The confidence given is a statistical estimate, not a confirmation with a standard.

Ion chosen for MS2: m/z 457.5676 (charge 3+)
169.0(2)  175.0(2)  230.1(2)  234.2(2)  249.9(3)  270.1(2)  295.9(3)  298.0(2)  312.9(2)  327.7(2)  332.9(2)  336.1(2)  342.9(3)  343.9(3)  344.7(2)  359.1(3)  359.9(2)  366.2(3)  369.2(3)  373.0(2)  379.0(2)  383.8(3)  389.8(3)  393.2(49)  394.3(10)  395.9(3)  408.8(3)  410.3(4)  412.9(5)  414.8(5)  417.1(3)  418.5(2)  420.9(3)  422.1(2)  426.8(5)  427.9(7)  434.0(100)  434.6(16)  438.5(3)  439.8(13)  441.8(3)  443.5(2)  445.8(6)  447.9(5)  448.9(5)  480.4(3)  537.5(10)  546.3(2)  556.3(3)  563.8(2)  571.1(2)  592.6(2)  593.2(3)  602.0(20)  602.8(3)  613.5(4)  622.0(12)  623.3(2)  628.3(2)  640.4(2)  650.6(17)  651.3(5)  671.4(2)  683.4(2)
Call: APEDAAGAAAEAAKK [0.90]
Mods: none
Error: -2.0 ppm
Explained intensity: 37%
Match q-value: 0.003
Source protein: Cortactin-binding protein 2 (CTTNBP2, Q8WZ74)
Residues: 15-29
Observed mass: 1369.681 Da
Order not fixed by the main ion series: D4-A8, E11-K15
What each peak is: 434.0 -> y14+++ | 602.0 -> y13++ | 650.6 -> y14++ | 537.5 -> y12++ | 546.3 -> y5 | 169.0 -> b2 | 683.4 -> b8

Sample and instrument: Species of origin: Homo sapiens. Cell lysis in Triton X-100 buffer, immunoprecipitation with p110alpha/p85alpha antibodies or IgG on protein A beads, 8% SDS-PAGE, Coomassie, excision of >170 kDa band, in-gel trypsin digestion, nanoLC-MS/MS on Orbitrap Elite. Conditions of this sample: strain: CAL-51; material: cell lysate immunoprecipitate; health: breast carcinoma; treatment: control IgG; extract: SDS-PAGE gel band above 170 kDa. Proteins were subjected to digestion with trypsin. Instrument | LTQ Orbitrap Elite. Fragment masses are of low resolution, good to about 0.5 m/z.